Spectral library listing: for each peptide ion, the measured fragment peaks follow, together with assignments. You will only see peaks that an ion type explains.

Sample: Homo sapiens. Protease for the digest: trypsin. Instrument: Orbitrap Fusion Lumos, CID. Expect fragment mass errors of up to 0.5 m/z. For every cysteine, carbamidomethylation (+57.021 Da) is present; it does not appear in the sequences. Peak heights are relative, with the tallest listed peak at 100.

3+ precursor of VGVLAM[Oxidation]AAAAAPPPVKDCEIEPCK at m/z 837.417
[
404.26 (10) y(3)
736.32 (13) y(12)^2
785.19 (100) y(13)^2
855.86 (8) y(15)^2
891.80 (44) y(16)^2
927.30 (38) y(17)^2
942.53 (22) b(11)
943.71 (16) b(11) M+1
962.54 (23) y(18)^2
989.50 (9) b(20)^2
1036.24 (60) y(19)^2
1071.97 (57) y(20)^2
]
Confidence: 99%

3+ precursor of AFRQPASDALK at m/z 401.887
[
120.09 (7) imm(F)
191.19 (13) a(2)
219.25 (8) b(2)
267.16 (16) y(5)^2
331.41 (13) y(3)
336.30 (100) b(6)^2
351.16 (37) y(7)^2
375.25 (14) b(3)
379.92 (20) b(7)^2
396.15 (52) p-18^3
493.29 (33) y(9)^2
503.36 (21) b(4)
533.31 (84) y(5)
534.31 (28) y(5) M+1
604.42 (7) y(6)
]
Confidence: 99%

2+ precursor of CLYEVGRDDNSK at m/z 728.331
[
437.21 (21) b(3)
463.40 (10) y(4)
566.23 (17) b(4)
592.04 (10) y(10)^2
648.51 (11) y(11)^2
719.00 (100) p-18^2
774.34 (16) y(7)-17
791.45 (21) y(7)
792.55 (14) y(7) M+1
873.43 (10) y(8)-17
890.52 (29) y(8)
891.67 (13) y(8) M+1
993.55 (13) b(8)
1108.66 (18) b(9)
1109.55 (15) b(9) M+1
1182.74 (17) y(10)
1183.64 (11) y(10) M+1
]
Confidence: 99%